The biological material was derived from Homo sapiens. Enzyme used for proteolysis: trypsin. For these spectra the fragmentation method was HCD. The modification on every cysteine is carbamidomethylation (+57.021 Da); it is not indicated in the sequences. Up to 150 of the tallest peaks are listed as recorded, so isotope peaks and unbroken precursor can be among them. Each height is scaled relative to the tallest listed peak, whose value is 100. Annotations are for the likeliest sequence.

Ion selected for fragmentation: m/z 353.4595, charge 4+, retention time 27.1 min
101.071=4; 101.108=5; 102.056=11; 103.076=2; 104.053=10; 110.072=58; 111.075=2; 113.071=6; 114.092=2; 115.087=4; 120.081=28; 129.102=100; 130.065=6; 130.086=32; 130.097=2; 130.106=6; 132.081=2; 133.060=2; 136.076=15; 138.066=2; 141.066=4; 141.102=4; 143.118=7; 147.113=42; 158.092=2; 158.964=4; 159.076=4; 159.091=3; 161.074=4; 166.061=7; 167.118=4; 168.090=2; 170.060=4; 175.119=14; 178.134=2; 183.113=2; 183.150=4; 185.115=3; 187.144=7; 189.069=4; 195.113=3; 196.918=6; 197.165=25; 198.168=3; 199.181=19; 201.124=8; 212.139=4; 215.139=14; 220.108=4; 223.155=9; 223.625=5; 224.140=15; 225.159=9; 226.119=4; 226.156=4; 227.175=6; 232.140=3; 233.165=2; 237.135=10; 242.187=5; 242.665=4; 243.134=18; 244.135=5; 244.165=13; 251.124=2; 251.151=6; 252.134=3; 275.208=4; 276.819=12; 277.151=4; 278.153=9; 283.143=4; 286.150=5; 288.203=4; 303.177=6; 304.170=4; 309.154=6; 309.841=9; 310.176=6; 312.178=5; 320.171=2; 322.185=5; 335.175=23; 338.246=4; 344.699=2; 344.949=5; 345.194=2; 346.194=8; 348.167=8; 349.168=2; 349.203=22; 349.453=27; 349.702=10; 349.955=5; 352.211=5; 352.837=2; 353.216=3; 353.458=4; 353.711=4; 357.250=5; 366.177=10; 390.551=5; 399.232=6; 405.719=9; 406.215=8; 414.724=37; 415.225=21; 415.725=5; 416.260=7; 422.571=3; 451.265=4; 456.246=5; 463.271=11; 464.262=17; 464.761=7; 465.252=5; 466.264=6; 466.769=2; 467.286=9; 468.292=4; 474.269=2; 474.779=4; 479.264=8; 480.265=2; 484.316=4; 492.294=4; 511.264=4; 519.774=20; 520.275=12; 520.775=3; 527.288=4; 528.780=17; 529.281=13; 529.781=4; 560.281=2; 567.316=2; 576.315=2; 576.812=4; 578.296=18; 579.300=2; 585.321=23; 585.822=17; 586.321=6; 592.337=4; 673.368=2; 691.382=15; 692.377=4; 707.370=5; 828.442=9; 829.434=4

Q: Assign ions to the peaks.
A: [(101.108, "a1"), (102.056, "E immonium"), (104.053, "M immonium"), (110.072, "H immonium"), (111.075, "H immonium iso1"), (129.102, "y1-H2O"), (130.086, "y1-NH3"), (147.113, "y1"), (161.074, "internal GM-CO"), (168.090, "y3++"), (189.069, "internal GM"), (199.181, "internal IL-CO"), (215.139, "internal LE-CO"), (223.155, "internal HI-CO"), (223.625, "y4-NH3++"), (225.159, "b2-NH3"), (227.175, "internal IL"), (232.140, "y4++"), (237.135, "internal VH"), (242.187, "b2"), (243.134, "internal LE"), (244.135, "internal LE iso1"), (251.151, "internal HI"), (276.819, "y7+++"), (277.151, "y7+++ iso1"), (278.153, "y2"), (309.841, "y8+++"), (310.176, "y8+++ iso1"), (335.175, "y3"), (338.246, "b3-NH3"), (346.194, "y6++"), (348.167, "internal EVH-H2O"), (349.168, "internal EVH-H2O iso1"), (349.203, "parent-NH3++++"), (349.453, "parent-NH3++++ iso1"), (349.702, "parent-NH3++++ iso2"), (349.955, "parent-NH3++++ iso3"), (353.458, "parent++++"), (353.711, "parent++++ iso1"), (366.177, "internal EVH"), (390.551, "y10+++"), (405.719, "y7-H2O++"), (406.215, "y7-NH3++"), (414.724, "y7++"), (415.225, "y7++ iso1"), (415.725, "y7++ iso2"), (463.271, "y4"), (464.262, "y8++"), (464.761, "y8++ iso1"), (466.264, "b8-NH3++"), (466.769, "b8-NH3++ iso1"), (467.286, "b4-NH3"), (468.292, "b4-NH3 iso1"), (474.779, "b8++"), (479.264, "internal LEVH"), (480.265, "internal LEVH iso1"), (484.316, "b4"), (519.774, "y9-H2O++"), (520.275, "y9-H2O++ iso1"), (520.775, "y9-H2O++ iso2"), (528.780, "y9++"), (529.281, "y9++ iso1"), (529.781, "y9++ iso2"), (560.281, "y5-H2O"), (576.315, "y10-H2O++"), (576.812, "y10-NH3++"), (578.296, "y5"), (579.300, "y5 iso1"), (585.321, "y10++"), (585.822, "y10++ iso1"), (586.321, "y10++ iso2"), (673.368, "y6-H2O"), (691.382, "y6"), (828.442, "y7")]

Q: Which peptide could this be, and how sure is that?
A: KILEVHIDKGMK
Estimated probability: 0.99